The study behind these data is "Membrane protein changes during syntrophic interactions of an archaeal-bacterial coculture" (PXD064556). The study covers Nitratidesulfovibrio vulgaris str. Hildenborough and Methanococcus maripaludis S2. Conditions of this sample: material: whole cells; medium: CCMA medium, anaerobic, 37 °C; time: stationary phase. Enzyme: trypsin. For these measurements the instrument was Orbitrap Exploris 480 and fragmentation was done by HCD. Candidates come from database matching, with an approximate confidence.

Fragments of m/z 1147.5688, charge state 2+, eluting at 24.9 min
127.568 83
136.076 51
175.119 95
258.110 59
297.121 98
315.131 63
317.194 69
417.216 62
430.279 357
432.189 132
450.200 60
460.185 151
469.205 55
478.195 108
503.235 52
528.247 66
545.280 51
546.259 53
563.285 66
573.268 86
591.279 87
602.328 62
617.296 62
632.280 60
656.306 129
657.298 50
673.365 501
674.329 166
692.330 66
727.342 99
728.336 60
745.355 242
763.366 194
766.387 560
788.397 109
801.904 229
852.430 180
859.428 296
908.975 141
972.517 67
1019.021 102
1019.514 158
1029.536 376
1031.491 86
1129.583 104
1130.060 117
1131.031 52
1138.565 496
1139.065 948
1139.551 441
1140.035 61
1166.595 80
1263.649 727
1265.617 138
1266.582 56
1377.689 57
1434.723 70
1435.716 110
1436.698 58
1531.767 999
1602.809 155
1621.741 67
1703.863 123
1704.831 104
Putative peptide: EQGYLTAPGNPHGIADAGDIAAR - high
Theoretical neutral mass: 2293.1087 Da
Error: +6.2 ppm
Explained intensity: 79%
Bond coverage: 19 of 22
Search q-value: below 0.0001
Protein: DNA-binding domain, excisionase family (DVU_3193, Q725M0)
Protein positions: 215-237
Neutral mass: 2293.123 Da
Fragment annotation:
mz,ion
1531.767,y16
1139.065,parent-NH3 2+
1263.649,y13
766.387,y16 2+
673.365,y7
1138.565,parent-H2O 2+
1029.536,y11
430.279,y4
859.428,y9
745.355,b7-H2O
801.904,y17 2+
763.366,b7
852.430,y18 2+
1019.514,y21 2+ M+1
1602.809,y17
460.185,b4-H2O
908.975,y19 2+
1703.863,y18
1435.716,b14
788.397,y8
478.195,b4
1019.021,y21 2+
297.121,b3-H2O
175.119,y1
591.279,b5
573.268,b5-H2O
1031.491,b10
1166.595,y12
1434.723,y15
317.194,y3
972.517,y10
692.330,b6
563.285,a5
315.131,b3
602.328,y6
450.200,a4
258.110,b2
1377.689,y14
503.235,internal-PGNPH
136.076,immonium Y